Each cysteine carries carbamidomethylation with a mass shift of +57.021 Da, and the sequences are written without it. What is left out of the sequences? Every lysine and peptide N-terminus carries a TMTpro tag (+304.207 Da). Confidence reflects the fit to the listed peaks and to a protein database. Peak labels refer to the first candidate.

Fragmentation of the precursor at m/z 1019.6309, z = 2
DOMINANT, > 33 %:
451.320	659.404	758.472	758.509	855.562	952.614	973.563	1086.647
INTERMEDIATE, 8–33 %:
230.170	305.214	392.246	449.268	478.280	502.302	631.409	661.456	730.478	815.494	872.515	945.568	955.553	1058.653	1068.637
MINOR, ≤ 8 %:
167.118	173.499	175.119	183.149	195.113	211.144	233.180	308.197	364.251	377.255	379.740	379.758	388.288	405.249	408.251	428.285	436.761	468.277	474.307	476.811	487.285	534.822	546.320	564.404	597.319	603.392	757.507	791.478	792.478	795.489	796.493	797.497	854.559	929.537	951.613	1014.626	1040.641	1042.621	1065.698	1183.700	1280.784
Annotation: {"167.118": "int(PP-CO)", "183.149": "int(PI-CO)", "195.113": "int(PP)", "211.144": "int(PI)", "305.214": "whole tag", "308.197": "int(LPP)", "364.251": "a1", "392.246": "b1", "405.249": "int(LPPP)", "449.268": "b2", "451.320": "y1", "502.302": "int(PPPPI)", "546.320": "b3", "564.404": "y2", "631.409": "a4", "659.404": "b4", "661.456": "y3", "730.478": "a5", "758.472": "b5", "758.509": "y4", "815.494": "b6", "855.562": "y5", "872.515": "b7", "945.568": "a8", "952.614": "y6", "955.553": "b8-H2O", "973.563": "b8", "1058.653": "a9", "1065.698": "y7", "1068.637": "b9-H2O", "1086.647": "b9", "1183.700": "b10", "1280.784": "y10"}
Peptide call: SGPIVGGTLPPPPIK
Assignment confidence: 99%
Molecular formula: C83[13C]14H162N18[15N]4O24
Monoisotopic mass: 2037.2483 Da
Error: -0.5 ppm
Matched intensity: 84%
Bonds covered: 14 of 14
Protein: YTH domain-containing family protein (Ythdf1, F7F2Q6)
Protein's organism: Rattus norvegicus
Neutral mass: 2037.247 Da

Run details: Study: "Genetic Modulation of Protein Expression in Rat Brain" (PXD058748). Biological source: Rattus norvegicus. enzyme=trypsin. Recorded with HCD fragmentation (instrument: Orbitrap Fusion).